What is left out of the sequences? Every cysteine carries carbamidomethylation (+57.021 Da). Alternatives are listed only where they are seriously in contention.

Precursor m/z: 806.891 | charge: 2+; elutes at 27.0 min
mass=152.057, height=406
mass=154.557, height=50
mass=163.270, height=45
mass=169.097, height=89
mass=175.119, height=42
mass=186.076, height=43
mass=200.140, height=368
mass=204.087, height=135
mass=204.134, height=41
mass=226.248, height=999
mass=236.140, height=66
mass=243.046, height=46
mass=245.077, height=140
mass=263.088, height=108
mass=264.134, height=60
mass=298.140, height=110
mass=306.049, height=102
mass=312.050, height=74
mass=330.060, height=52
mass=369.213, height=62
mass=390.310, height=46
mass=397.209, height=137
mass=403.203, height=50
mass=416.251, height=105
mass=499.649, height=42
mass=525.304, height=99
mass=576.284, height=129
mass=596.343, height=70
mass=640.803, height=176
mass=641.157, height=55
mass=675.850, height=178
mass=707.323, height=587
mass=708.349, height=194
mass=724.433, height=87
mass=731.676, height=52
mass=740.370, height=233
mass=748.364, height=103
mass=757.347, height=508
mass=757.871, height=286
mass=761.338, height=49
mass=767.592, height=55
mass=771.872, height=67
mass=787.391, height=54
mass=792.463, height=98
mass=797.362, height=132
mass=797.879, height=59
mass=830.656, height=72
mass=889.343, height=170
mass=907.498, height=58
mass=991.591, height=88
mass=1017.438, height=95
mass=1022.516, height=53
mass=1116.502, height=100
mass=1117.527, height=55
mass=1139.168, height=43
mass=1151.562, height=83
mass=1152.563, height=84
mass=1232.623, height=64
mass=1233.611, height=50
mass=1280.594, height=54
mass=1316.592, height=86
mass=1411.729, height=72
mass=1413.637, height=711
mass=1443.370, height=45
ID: AKPAEVKPAVDDEED
Confidence: 0.99
Competing matches: none found
PTMs: none
Elemental formula: C68H109N17O28
Share of listed intensity explained: 40%
Bond coverage: 8 of 14
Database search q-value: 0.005
Peptide ends: one end was not made by the enzyme
Stretches of unproven order: A1-K2, A4-E5, P8-V10, D11-E13
Fragment assignments:
mass=152.057, height=406 ?
mass=154.557, height=50 ?
mass=163.270, height=45 ?
mass=169.097, height=89 ?
mass=175.119, height=42 ?
mass=186.076, height=43 ?
mass=200.140, height=368 b2
mass=204.087, height=135 ?
mass=204.134, height=41 ?
mass=226.248, height=999 ?
mass=236.140, height=66 ?
mass=243.046, height=46 ?
mass=245.077, height=140 y2-H2O
mass=263.088, height=108 y2
mass=264.134, height=60 ?
mass=298.140, height=110 int(PAE)
mass=306.049, height=102 ?
mass=312.050, height=74 ?
mass=330.060, height=52 ?
mass=369.213, height=62 ?
mass=390.310, height=46 ?
mass=397.209, height=137 int(PAEV)
mass=403.203, height=50 ?
mass=416.251, height=105 ?
mass=499.649, height=42 ?
mass=525.304, height=99 int(PAEVK)
mass=576.284, height=129 ?
mass=596.343, height=70 b6
mass=640.803, height=176 ?
mass=641.157, height=55 ?
mass=675.850, height=178 b13 2+
mass=707.323, height=587 y13 2+
mass=708.349, height=194 ?
mass=724.433, height=87 b7
mass=731.676, height=52 ?
mass=740.370, height=233 b14 2+
mass=748.364, height=103 ?
mass=757.347, height=508 ?
mass=757.871, height=286 ?
mass=761.338, height=49 ?
mass=767.592, height=55 ?
mass=771.872, height=67 ?
mass=787.391, height=54 ?
mass=792.463, height=98 ?
mass=797.362, height=132 ?
mass=797.879, height=59 p-H2O 2+
mass=830.656, height=72 ?
mass=889.343, height=170 y8
mass=907.498, height=58 ?
mass=991.591, height=88 b10
mass=1017.438, height=95 y9
mass=1022.516, height=53 ?
mass=1116.502, height=100 y10
mass=1117.527, height=55 ?
mass=1139.168, height=43 ?
mass=1151.562, height=83 ?
mass=1152.563, height=84 ?
mass=1232.623, height=64 ?
mass=1233.611, height=50 ?
mass=1280.594, height=54 ?
mass=1316.592, height=86 y12
mass=1411.729, height=72 ?
mass=1413.637, height=711 y13
mass=1443.370, height=45 ?

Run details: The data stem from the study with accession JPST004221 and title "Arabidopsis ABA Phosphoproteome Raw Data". Species of origin: Arabidopsis thaliana. The sample: strain: Col-0; genotype: wild type; material: shoot; treatment: abscisic acid (ABA); dose: 50 µM; time: 90 min; extract: phosphopeptide enrichment (HAMMOC). Peptides were produced with trypsin as the protease. Tandem mass spectra were obtained on Q Exactive by means of HCD fragmentation.